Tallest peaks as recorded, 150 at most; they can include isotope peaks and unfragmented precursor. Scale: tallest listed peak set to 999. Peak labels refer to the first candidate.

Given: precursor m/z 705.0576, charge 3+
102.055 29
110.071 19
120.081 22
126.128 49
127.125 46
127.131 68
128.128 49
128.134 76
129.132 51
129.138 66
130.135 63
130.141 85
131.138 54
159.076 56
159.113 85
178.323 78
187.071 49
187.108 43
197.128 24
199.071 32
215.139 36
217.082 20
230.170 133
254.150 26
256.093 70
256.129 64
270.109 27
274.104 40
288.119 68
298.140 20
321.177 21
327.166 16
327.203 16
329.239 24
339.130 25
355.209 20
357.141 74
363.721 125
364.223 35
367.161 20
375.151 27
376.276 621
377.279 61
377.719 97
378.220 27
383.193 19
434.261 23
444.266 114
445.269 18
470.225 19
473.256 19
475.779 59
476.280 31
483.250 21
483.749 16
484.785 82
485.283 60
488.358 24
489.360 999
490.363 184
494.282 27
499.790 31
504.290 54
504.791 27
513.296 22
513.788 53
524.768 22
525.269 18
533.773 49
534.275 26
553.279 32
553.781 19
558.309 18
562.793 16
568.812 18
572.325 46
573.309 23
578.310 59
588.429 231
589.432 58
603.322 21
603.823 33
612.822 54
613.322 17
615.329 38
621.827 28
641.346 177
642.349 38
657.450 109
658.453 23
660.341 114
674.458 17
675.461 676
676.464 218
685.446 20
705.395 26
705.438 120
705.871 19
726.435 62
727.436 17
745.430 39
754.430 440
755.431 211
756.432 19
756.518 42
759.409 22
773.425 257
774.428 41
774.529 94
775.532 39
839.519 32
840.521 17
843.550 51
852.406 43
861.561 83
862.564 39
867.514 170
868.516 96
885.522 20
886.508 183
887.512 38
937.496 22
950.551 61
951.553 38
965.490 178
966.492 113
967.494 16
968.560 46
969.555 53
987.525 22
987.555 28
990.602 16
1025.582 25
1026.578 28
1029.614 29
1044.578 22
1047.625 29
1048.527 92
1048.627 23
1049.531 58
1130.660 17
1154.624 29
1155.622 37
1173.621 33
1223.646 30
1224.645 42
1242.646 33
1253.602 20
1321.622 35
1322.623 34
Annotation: 376.28 is y1, 489.36 is y2, 588.43 is y3, 675.46 is y4, 774.53 is y5, 861.56 is y6, 990.60 is y7, 1047.63 is y8, 329.24 is b1, 444.27 is b2, 572.33 is b3, 852.41 is b5, 965.49 is b6, 657.45 is y4-H2O, 756.52 is y5-H2O, 843.55 is y6-H2O, 1029.61 is y8-H2O, 1130.66 is y9-H2O, 641.35 is b4-H3PO4, 754.43 is b5-H3PO4, 867.51 is b6-H3PO4, 968.56 is b7-H3PO4, 1048.53 is b7-H2O, 1025.58 is b8-H3PO4, 1154.62 is b9-H3PO4, 1321.62 is b10-H2O, 937.50 is a6, 159.08 is int. TG, 159.11 is int. SV-CO, 187.07 is int. GE, 187.11 is int. SV, 197.13 is int. LT-H2O, 199.07 is int. ES-H2O, 215.14 is int. LT, 217.08 is int. ES, 256.09 is int. GES-H2O, 270.11 is int. TGE-H2O, 274.10 is int. GES, 288.12 is int. TGE, 375.15 is int. TGES, 102.06 is Imm-E, 230.17 is cleaved tag, 126.13 is reporter, 127.13 is reporter, 127.13 is reporter, 128.13 is reporter, 128.13 is reporter, 129.13 is reporter, 129.14 is reporter, 130.14 is reporter, 130.14 is reporter, 131.14 is reporter, 377.28 is y1 13C, 445.27 is b2 13C, 490.36 is y2 13C, 589.43 is y3 13C, 642.35 is b4-H3PO4 13C, 658.45 is y4-H2O 13C, 676.46 is y4 13C, 755.43 is b5-H3PO4 13C, 756.43 is b5-H3PO4 13C2, 775.53 is y5 13C, 862.56 is y6 13C, 868.52 is b6-H3PO4 13C, 966.49 is b6 13C, 967.49 is b6 13C2, 969.56 is b7-H3PO4 13C, 1026.58 is b8-H3PO4 13C, 1048.63 is y8 13C, 1049.53 is b7-H2O 13C, 1155.62 is b9-H3PO4 13C, 1322.62 is b10-H2O 13C
Sequence: [TMT6plex]-VDQS[Phospho]ILTGESVSVIK[TMT6plex]
Confidence in the match: 99%
Formula: C84[13C]8H160N19[15N]2O32P
Monoisotopic mass: 2112.1485 Da
Precursor error: +1.2 ppm
Intensity explained: 69%
Cleavages seen: 13 of 14

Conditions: The sample is from Mus musculus. Tissue proteins extracted, trypsin digested, TMT 10-plex labeled and pooled; acetyl-lysine immunoaffinity enrichment, then TiO2 phosphopeptide enrichment of flow-through; 2D nanoLC-MS/MS on Dionex UltiMate 3000 with Orbitrap Fusion Lumos, MS2 quantification. Recorded for this sample: strain: C57BL/6J; material: quadriceps muscle; extract: TiO2 phosphopeptide enrichment (acetyl-lysine flow-through); sex: male; mixed groups: young, aged, aged + Corylin, pooled reference. Protease: trypsin. Note that the instrument was Orbitrap Fusion Lumos.